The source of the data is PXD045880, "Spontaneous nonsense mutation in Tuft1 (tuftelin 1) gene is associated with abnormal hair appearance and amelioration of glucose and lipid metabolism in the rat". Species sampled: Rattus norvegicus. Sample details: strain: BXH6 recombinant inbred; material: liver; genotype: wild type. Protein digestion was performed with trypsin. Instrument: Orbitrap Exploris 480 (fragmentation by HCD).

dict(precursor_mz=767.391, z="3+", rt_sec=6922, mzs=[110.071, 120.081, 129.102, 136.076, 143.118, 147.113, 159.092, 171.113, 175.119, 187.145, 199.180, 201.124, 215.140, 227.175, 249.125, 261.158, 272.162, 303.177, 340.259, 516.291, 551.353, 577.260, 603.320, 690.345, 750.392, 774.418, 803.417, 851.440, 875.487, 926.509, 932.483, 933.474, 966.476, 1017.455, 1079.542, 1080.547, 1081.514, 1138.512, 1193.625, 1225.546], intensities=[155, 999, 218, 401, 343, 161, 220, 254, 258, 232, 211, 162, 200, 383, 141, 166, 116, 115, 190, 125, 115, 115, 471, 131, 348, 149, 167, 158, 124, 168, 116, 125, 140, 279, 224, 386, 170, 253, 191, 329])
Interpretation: AVTFIDLTTLSGDDTFSNVQR (99%)
Mods: none; Elemental formula: C100H158N26O36; Calculated mass: 2299.1332 Da; Intensity explained: 52%; Cleavages seen: 11 of 20; Protein's organism: Rattus norvegicus; Order not shown by the fragments: A1-V2, F4-L10, G12-D13, N18-V19
Peak assignments: Imm-F 120.081; a2 143.118; b2 171.113; y1 175.119; int(LT-CO) 187.145; int(VT) 201.124; int(LT) 215.140; int(TF) 249.125; int(FI) 261.158; b3 272.162; y2 303.177; y4 516.291; y5 603.320; y6 750.392; y7 851.440; y8 966.476; y10 1138.512; y11 1225.546